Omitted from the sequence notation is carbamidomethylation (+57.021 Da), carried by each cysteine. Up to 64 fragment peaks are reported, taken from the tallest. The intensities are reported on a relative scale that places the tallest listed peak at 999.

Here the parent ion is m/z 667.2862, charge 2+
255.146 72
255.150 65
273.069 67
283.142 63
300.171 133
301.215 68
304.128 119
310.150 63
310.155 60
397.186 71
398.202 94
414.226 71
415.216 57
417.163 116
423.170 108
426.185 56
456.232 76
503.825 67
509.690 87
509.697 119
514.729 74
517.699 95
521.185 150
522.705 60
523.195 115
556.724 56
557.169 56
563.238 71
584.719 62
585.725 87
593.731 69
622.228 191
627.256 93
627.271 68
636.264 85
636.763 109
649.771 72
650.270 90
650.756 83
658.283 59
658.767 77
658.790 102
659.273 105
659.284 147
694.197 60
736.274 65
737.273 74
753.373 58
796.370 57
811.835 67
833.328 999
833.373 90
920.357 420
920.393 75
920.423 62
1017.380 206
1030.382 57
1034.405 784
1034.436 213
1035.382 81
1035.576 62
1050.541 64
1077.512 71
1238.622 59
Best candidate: WLNSPNTY(+79.97)MK (99%)
Mods: phosphorylation on Y8 | Elemental formula: C57H85N14O19PS | Calculated monoisotopic mass: 1332.5574 Da | Share of listed intensity explained: 47% | Backbone bonds with an ion: 6 of 9 | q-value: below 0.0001 | Protein's organism: Homo sapiens | Measured neutral mass: 1332.558 Da | Order taken from the database: W1-L2, Y8-K10
Ions assigned: 300.171 (b2), 397.186 (b3-NH3), 417.163 (y6²⁺), 517.699 (y8²⁺), 521.185 (y3), 622.228 (y4), 658.283 (precursor-H2O²⁺), 658.767 (precursor-NH3²⁺), 659.273 (precursor-NH3²⁺ iso1), 736.274 (y5), 796.370 (b7-NH3), 833.328 (y6), 920.357 (y7), 1017.380 (y8-NH3), 1034.405 (y8)

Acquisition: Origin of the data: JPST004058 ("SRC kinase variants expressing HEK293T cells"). Organism: Homo sapiens. Conditions of this sample: strain: HEK293T; material: cell lysate; extract: TiO2 phosphopeptide enrichment. Enzyme: trypsin.